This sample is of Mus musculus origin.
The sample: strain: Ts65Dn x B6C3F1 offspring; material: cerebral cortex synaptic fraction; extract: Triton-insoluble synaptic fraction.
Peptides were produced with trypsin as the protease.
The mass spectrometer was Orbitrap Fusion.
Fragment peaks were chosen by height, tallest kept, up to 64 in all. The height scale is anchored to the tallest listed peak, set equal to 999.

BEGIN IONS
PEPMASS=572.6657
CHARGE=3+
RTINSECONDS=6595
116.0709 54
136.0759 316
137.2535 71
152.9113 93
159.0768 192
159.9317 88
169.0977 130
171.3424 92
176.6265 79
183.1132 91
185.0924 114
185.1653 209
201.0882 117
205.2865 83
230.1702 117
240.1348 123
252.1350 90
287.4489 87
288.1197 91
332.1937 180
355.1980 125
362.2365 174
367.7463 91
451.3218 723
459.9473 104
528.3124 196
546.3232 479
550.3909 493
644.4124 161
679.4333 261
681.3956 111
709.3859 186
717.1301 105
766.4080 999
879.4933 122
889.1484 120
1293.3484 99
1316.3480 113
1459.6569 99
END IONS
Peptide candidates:
1) (tmtpro)-GPSYGLSAEVK(tmtpro) | 0.99
Calculated mass: 1714.9751 Da | Mass error: +0.1 ppm | Matched intensity: 64% | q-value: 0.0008
Interpreted peaks: 136.0759 Y immonium | 159.0768 int(SA) | 185.0924 int(PS) | 201.0882 int(AE) | 288.1197 int(SAE) | 362.2365 b1 | 451.3218 y1 | 528.3124 b3-H2O | 546.3232 b3 | 550.3909 y2 | 679.4333 y3 | 681.3956 a4 | 709.3859 b4 | 766.4080 b5 | 879.4933 b6